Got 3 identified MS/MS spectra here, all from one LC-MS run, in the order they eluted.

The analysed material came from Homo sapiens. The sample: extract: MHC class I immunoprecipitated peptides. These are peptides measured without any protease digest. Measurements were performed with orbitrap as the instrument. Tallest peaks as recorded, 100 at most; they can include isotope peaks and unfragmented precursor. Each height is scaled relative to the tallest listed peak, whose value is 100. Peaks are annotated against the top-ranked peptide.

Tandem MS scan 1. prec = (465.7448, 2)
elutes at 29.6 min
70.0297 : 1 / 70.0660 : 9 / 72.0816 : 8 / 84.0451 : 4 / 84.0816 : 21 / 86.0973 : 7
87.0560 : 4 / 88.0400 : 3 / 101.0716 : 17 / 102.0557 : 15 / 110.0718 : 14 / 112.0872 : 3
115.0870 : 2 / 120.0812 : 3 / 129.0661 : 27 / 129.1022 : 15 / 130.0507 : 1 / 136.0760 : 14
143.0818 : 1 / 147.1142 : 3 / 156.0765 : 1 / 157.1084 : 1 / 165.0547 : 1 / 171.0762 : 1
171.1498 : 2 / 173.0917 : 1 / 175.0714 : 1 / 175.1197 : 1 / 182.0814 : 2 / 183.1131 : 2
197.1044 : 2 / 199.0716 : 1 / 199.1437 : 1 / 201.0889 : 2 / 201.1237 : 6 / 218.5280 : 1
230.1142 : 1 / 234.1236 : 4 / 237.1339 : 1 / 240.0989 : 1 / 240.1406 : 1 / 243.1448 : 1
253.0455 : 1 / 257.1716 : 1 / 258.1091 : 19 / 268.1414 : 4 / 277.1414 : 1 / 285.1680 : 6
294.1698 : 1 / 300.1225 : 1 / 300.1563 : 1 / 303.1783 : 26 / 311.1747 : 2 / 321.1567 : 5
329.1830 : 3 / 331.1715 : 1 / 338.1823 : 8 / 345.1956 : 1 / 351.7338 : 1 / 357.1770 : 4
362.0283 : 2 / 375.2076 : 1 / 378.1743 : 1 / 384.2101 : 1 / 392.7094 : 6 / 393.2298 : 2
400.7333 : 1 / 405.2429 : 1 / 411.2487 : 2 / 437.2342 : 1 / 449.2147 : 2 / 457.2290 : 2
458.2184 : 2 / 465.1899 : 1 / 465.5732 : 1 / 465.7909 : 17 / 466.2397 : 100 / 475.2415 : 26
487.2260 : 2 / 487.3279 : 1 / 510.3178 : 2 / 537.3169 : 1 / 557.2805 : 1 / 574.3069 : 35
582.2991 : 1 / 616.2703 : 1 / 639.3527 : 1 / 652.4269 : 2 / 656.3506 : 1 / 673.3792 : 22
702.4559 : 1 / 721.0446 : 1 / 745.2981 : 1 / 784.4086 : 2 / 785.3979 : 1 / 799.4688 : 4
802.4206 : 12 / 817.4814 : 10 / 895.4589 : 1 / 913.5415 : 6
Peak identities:
imm V	72.0816
imm E-18	84.0451
a2	101.0716
imm E	102.0557
imm H	110.0718
imm R-17	112.0872
b2	129.0661
imm Y	136.0760
int. VV-28	171.1498
int. AE-28	173.0917
y1	182.0814
int. VV	199.1437
int. AE	201.0889
a3	230.1142
int. VH	237.1339
b3-18	240.0989
b3	258.1091
int. HR	294.1698
int. AEV	300.1563
y2-17	321.1567
a4	329.1830
y2	338.1823
b4	357.1770
b7^2	375.2076
y6-18^2	392.7094
y7^2	437.2342
precursor-17^2	457.2290
y3-17	458.2184
y3	475.2415
y4-17	557.2805
y4	574.3069
y5-17	656.3506
y5	673.3792
y6-18	784.4086
y6-17	785.3979
y6	802.4206
Best match: GAEVVHRY, very high
Precursor mass error: +3.4 ppm
Protein's organism: Homo sapiens

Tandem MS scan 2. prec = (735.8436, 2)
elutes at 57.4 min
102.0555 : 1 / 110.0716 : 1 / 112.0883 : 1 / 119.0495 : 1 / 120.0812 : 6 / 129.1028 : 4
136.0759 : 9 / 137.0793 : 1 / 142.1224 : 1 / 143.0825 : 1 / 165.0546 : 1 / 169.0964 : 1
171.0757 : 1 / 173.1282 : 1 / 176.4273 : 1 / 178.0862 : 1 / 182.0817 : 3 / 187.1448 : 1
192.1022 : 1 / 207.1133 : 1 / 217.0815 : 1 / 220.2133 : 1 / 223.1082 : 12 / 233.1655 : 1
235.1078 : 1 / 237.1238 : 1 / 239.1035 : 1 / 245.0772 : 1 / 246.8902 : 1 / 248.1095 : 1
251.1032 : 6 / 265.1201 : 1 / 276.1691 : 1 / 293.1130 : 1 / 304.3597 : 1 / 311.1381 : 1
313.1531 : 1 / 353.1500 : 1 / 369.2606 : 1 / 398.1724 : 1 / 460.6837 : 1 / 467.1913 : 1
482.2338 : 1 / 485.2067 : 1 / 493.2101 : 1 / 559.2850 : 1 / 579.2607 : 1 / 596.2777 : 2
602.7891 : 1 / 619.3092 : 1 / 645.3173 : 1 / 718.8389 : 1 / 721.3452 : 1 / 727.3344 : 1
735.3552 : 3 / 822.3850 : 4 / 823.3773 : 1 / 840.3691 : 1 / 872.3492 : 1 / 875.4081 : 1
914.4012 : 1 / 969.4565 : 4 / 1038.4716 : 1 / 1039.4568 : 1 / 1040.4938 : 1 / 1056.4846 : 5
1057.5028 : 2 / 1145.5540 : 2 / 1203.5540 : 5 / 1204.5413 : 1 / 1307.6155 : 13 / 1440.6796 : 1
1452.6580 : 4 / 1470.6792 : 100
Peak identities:
imm R-17	112.0883
imm F	120.0812
imm Y	136.0759
imm Y iso1	137.0793
y1	182.0817
a2	223.1082
y2	239.1035
b2	251.1032
b3	398.1724
b4-18	467.1913
y4	482.2338
b4	485.2067
y5	596.2777
precursor-17^2	727.3344
y7-17	822.3850
b7	875.4081
y8-17	969.4565
y9-17	1056.4846
b9	1145.5540
y10-17	1203.5540
precursor	1470.6792
Best match: SYFSFSRNRSGY, high
Precursor mass error: +2.6 ppm
Protein's organism: Homo sapiens

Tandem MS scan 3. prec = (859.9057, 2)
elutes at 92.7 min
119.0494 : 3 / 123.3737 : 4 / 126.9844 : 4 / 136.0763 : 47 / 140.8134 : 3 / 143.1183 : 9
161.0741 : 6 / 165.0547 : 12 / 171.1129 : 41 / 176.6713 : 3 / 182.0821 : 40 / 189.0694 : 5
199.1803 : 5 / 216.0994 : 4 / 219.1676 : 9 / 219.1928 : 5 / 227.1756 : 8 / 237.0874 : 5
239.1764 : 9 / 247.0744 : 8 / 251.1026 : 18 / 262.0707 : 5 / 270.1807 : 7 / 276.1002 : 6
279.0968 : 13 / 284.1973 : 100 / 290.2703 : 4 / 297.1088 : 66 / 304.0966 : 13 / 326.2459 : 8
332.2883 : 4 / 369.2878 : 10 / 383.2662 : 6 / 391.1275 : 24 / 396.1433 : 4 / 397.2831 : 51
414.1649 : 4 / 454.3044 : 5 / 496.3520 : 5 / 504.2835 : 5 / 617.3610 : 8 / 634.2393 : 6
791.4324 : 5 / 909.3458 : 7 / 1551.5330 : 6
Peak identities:
imm Y	136.0763
a2	143.1183
int. GM-28	161.0741
b2	171.1129
y1	182.0821
int. GM	189.0694
int. LL-28	199.1803
int. ASG	216.0994
int. LL	227.1756
int. MD	247.0744
int. LVG	270.1807
int. SGM	276.1002
y2-18	279.0968
b3	284.1973
y2	297.1088
int. GMD	304.0966
int. VLL	326.2459
a4	369.2878
int. LLVG	383.2662
int. SGMD	391.1275
b4	397.2831
b5	496.3520
Best match: AVLLVGYGTDSASGMDY, high
Precursor mass error: +5.8 ppm
Protein's organism: Homo sapiens